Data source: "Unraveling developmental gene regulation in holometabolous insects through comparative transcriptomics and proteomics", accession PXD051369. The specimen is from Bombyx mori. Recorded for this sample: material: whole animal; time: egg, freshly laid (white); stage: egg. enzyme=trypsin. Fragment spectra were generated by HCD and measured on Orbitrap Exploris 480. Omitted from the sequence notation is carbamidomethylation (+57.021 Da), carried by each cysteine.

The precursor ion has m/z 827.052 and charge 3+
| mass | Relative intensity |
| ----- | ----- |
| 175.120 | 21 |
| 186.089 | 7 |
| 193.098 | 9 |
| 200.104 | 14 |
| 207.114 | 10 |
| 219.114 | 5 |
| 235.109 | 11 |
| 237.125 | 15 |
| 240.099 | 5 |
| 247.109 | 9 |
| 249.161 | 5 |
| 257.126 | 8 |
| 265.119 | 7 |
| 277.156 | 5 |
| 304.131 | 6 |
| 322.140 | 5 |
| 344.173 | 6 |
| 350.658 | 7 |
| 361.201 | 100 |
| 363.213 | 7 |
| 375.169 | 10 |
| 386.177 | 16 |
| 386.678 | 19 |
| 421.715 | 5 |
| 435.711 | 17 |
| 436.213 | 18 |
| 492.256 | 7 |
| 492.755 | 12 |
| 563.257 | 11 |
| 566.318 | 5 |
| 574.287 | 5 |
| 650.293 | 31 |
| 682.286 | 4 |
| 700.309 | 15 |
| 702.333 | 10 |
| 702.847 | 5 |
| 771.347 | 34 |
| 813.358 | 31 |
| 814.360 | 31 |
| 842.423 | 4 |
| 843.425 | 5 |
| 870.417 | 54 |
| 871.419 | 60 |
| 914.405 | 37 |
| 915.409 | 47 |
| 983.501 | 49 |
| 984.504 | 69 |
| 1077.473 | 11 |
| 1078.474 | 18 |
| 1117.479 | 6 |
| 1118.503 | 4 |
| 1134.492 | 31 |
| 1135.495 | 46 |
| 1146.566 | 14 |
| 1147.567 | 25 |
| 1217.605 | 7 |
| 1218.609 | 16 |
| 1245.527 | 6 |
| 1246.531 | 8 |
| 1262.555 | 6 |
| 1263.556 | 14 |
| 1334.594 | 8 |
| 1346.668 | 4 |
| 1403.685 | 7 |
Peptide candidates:
1. (+26)-YGQSTHAVIYAQGYTYSSDWR [medium]
Precursor neutral mass: 2478.134 Da
Marked peaks:
m/z 175.120: y1
m/z 361.201: y2
m/z 563.257: y4
m/z 650.293: y5
m/z 813.358: y6
m/z 914.405: y7
m/z 1077.473: y8
m/z 1134.492: y9
m/z 1262.555: y10
m/z 702.333: y18+++
m/z 247.109: b2
m/z 375.169: b3
m/z 700.309: b6
m/z 350.658: b6++
m/z 771.347: b7
m/z 386.177: b7++
m/z 870.417: b8
m/z 435.711: b8++
m/z 983.501: b9
m/z 492.256: b9++
m/z 1146.566: b10
m/z 1217.605: b11
m/z 344.173: y2-NH3
m/z 1245.527: y10-NH3
m/z 219.114: a2
m/z 842.423: a8
m/z 186.089: GQ internal
m/z 200.104: AQ internal
m/z 207.114: YA-CO internal
m/z 235.109: YA internal
m/z 237.125: YT-CO internal
m/z 249.161: IY-CO internal
m/z 257.126: AQG internal
m/z 265.119: YT internal
m/z 277.156: IY internal
m/z 304.131: GYT-H2O internal
m/z 322.140: GYT internal
m/z 436.213: b8++ 13C
m/z 814.360: y6 13C
m/z 1246.531: y10-NH3 13C